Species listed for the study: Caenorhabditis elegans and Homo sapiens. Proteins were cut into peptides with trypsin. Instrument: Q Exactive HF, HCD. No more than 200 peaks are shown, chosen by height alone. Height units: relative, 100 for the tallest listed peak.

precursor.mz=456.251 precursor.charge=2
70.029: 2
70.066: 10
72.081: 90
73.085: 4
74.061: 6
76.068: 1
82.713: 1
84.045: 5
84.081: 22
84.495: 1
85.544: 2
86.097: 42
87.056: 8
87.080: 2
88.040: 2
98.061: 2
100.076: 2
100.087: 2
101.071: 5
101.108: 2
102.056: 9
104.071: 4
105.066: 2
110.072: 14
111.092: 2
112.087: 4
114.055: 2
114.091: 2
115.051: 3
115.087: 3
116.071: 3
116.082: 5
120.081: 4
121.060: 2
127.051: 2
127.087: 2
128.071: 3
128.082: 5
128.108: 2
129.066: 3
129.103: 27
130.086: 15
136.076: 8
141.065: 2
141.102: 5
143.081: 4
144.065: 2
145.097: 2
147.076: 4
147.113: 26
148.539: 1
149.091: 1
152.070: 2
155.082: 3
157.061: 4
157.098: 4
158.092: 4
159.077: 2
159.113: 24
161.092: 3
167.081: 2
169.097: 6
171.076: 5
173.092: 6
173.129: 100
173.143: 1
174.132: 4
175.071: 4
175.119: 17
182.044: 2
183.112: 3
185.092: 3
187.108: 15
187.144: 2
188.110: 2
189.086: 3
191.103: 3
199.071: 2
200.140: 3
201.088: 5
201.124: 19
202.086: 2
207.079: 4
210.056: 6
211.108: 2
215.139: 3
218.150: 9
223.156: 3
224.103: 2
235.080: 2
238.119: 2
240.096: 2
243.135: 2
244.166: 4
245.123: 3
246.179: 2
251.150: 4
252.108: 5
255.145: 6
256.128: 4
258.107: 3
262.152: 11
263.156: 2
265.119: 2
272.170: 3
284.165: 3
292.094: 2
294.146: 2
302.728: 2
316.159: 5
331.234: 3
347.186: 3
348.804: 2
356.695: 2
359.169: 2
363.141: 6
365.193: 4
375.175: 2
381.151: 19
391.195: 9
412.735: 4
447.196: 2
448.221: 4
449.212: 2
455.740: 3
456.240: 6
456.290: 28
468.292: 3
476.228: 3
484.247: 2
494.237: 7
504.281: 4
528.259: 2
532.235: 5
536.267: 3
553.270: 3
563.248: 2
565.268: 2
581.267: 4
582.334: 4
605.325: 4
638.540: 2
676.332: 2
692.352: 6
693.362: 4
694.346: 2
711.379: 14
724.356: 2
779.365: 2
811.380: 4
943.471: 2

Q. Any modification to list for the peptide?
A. Negative.

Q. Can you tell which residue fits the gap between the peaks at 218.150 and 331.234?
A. Difference 113.084, in line with leucine or isoleucine (L/I) (residue mass 113.084).

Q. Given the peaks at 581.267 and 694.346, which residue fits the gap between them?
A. The gap amounts to 113.079; the matching residue is leucine or isoleucine (L/I) at residue mass 113.084.

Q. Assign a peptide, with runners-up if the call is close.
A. SLENHIAK (98%)

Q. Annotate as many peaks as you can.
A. 84.045 [immonium E-H2O]; 84.081 [immonium K-NH3]; 86.097 [immonium L/I]; 87.056 [immonium N]; 101.108 [immonium K]; 102.056 [immonium E]; 110.072 [immonium H]; 129.103 [y1-H2O]; 130.086 [y1-NH3]; 147.113 [y1]; 173.129 [a2]; 174.132 [a2+i]; 183.112 [b2-H2O]; 200.140 [y2-H2O]; 201.124 [b2]; 218.150 [y2]; 331.234 [y3]; 347.186 [y6-H2O²⁺]; 363.141 [internal ENH-H2O]; 365.193 [internal NHI]; 381.151 [internal ENH]; 412.735 [y7²⁺]; 468.292 [y4]; 494.237 [internal LENH]; 553.270 [a5]; 581.267 [b5]; 582.334 [y5]; 694.346 [b6]; 711.379 [y6]

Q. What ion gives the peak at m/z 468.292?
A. m/z 468.292 is assigned as y4, that is, the last 4 residues (HIAK), charge 1+.

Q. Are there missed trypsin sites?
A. No missed cleavages.